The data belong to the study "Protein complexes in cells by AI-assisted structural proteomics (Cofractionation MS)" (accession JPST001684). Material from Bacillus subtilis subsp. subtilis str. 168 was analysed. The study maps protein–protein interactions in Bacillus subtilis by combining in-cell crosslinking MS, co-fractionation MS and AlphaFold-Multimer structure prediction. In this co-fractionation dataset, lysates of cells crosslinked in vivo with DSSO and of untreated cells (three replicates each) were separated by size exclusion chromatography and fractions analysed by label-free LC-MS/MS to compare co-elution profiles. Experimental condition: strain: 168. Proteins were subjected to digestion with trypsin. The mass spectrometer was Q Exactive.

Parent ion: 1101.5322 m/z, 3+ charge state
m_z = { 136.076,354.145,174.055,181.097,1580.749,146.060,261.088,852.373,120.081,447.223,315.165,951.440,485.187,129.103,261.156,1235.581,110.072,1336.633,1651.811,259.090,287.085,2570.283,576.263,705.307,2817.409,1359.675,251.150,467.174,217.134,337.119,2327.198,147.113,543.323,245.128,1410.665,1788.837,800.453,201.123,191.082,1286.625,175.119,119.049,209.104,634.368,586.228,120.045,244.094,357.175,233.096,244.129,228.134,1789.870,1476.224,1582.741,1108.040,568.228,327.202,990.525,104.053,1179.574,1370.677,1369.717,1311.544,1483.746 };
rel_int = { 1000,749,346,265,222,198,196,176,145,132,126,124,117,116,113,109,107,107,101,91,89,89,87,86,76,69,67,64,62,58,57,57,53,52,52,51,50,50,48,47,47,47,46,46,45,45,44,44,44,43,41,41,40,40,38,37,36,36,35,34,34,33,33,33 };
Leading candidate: YW[Trp->Kynurenin]MTFNEINVVLHAPFTGGGLVFEEGENK 85%
PTMs: oxidation to kynurenine on W2; Elemental formula: C152H220N36O45S; Calculated mass: 3301.5754 Da; Mass error: -0.2 ppm; Share of listed intensity explained: 66%; Backbone bonds with an ion: 17 of 28; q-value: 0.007
Peak labels:
- 104.053: imm M
- 110.072: imm H
- 120.081: imm F
- 129.103: y1-H2O
- 136.076: imm Y
- 147.113: y1
- 209.104: int. HA
- 217.134: int. PF-CO
- 228.134: int. IN
- 233.096: int. MT
- 244.094: int. NE
- 244.129: y2-NH3
- 245.128: int. PF
- 251.150: int. LH
- 259.090: int. EE
- 261.156: y2
- 327.202: int. INV
- 354.145: b2
- 357.175: int. NEI
- 447.223: y4
- 467.174: b3-H2O
- 485.187: b3
- 568.228: b4-H2O
- 576.263: y5
- 586.228: b4
- 705.307: y6
- 852.373: y7
- 951.440: y8
- 1235.581: y12
- 1336.633: y13
- 1580.749: y15
- 1651.811: b13
- 1788.837: y17
- 2327.198: y22
- 2570.283: y24